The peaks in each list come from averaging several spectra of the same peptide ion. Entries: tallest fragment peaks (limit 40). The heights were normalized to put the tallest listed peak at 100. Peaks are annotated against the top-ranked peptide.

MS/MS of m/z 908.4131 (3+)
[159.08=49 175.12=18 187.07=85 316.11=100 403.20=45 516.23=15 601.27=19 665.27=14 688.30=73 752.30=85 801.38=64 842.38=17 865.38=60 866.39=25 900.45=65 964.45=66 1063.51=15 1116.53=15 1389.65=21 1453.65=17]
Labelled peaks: y1 +R (175.12), y3 +NN (403.20), y5 +M[Oxidation]D (665.27), y6 +S (752.30), y7 +L (865.38), y8 +V (964.45), y9 +V (1063.51), y13 (1453.65), b2 +DA (187.07), b3 +E (316.11), b5 +LS (516.23), y5-CH4SO (601.27), y6-CH4SO (688.30), y7-CH4SO (801.38), y8-CH4SO (900.45), y13-CH4SO (1389.65), a2 (159.08), y7 M+1 (866.39)
Putative peptide: DAELSQM[Oxidation]QTHISDTSVVLSM[Oxidation]DNNR
Confidence: 90%
Calculated monoisotopic mass: 2722.2174 Da; Explained intensity: 96%; Bonds covered: 11 of 23

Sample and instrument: The specimen is from Homo sapiens. Fragmentation type: HCD.